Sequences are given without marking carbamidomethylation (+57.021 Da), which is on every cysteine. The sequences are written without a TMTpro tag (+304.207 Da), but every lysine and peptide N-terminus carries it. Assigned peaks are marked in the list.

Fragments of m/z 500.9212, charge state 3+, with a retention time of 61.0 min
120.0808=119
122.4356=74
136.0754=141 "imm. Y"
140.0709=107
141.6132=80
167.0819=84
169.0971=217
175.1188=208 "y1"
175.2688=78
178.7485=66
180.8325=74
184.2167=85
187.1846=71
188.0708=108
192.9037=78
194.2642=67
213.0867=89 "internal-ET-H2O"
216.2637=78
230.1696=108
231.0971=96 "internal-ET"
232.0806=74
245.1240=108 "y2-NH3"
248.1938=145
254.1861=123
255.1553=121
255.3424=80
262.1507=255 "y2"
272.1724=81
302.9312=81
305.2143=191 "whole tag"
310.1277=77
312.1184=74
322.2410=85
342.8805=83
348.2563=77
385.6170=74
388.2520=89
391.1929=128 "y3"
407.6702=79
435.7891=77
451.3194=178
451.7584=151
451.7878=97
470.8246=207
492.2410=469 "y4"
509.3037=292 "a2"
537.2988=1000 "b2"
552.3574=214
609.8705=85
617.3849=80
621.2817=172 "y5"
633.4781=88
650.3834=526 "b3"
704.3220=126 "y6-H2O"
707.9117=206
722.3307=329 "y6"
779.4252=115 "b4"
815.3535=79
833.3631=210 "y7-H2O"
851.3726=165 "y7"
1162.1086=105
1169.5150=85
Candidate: S[Dehydrated]YIETETESR
Confidence: fairly confident, 90%
Molecular formula: C58[13C]7H102N14[15N]2O24
Mass error: -0.7 ppm
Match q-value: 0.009
Residues the ladder does not order: S1-Y2

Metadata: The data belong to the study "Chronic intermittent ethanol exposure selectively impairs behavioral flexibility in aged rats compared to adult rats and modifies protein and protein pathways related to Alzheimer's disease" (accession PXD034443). Biological source: Rattus norvegicus. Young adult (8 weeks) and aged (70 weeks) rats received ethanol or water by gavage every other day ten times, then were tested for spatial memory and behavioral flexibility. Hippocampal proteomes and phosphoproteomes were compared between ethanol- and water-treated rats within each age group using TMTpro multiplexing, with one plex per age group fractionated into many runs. Sample details: material: hippocampus; time: young adult (8 weeks old at start); extract: phosphopeptide enrichment; tmt mix: ethanol gavage and water gavage rats; fraction: 3. The sample was digested using trypsin. MS used: Q Exactive HF.